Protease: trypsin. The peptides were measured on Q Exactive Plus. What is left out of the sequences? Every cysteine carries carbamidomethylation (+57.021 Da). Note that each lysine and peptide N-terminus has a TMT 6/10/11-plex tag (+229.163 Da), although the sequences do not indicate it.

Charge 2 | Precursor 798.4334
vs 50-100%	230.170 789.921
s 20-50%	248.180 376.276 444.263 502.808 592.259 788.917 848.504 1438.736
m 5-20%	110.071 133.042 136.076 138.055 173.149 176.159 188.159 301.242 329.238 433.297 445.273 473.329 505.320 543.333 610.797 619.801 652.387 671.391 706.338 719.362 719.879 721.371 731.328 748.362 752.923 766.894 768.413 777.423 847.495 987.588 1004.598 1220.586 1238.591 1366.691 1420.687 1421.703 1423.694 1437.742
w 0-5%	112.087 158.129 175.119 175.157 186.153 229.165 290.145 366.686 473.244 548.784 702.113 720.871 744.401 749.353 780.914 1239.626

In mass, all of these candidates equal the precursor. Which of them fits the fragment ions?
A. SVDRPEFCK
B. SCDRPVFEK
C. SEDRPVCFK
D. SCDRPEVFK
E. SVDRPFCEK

SCDRPVFEK, candidate B.

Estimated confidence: near certain
Annotation:
imm(R-NH3)	112.09
imm(C(cam))	133.04
whole tag	230.17
y1	376.28
y6²⁺	502.81
y2	505.32
b3	592.26
b8²⁺	610.80
y3	652.39
b4-NH3	731.33
b4	748.36
precursor-NH3²⁺	789.92
y5	848.50
y6-NH3	987.59
y6	1004.60
b8	1220.59